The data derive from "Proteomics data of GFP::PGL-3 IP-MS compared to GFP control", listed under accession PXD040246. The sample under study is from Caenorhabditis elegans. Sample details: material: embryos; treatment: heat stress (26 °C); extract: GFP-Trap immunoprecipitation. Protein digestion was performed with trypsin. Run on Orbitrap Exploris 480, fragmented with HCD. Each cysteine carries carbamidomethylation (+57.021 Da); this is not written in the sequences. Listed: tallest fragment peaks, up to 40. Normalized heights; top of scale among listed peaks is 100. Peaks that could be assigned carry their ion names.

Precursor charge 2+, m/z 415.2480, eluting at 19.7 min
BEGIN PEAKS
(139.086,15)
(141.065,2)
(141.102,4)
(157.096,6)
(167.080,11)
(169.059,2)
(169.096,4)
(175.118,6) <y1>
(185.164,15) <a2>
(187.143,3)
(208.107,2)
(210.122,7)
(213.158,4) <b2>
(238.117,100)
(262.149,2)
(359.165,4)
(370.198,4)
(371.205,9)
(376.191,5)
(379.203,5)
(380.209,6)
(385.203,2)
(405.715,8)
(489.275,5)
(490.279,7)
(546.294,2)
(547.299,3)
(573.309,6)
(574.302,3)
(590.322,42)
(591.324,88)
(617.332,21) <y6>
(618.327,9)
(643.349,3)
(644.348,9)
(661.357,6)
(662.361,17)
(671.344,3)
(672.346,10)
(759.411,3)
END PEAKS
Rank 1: VISALGNR
Probability: 0.50
Other contenders: VISNQIR (confidence 0.30)
The fragments do not clearly separate these candidates.
Neutral mass: 828.481 Da